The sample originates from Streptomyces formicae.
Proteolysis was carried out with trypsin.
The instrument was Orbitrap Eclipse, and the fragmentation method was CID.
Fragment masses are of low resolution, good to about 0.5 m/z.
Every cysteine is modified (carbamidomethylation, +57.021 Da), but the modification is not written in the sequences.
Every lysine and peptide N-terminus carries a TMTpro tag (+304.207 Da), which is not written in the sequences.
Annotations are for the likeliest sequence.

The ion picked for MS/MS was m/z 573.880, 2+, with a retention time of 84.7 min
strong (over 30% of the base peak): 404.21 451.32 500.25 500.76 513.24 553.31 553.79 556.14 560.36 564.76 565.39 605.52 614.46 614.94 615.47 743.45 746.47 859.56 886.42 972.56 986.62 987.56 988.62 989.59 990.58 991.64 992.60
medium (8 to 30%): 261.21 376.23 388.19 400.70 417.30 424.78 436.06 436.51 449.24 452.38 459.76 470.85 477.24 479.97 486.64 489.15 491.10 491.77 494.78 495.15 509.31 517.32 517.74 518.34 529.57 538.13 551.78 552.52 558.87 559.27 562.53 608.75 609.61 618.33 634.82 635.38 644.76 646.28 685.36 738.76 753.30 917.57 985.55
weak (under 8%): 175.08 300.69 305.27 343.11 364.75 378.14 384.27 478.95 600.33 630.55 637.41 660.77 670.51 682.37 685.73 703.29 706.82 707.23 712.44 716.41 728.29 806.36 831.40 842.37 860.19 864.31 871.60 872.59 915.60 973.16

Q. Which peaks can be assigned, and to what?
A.
- y1 +R, 175.08
- y6, 743.45
- b1 +V, 404.21
- b2 +L, 517.32
- b3 +T, 618.33
- b4 +Q, 746.47
- b5 +L, 859.56
- b6 +L, 972.56
- y3-NH3, 384.27
- b3-H2O, 600.33
- a1, 376.23
- p-H2O^2+, 564.76

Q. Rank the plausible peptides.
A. VLTQLLR
Confidence: 95%

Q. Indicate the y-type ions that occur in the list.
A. y1 and y6.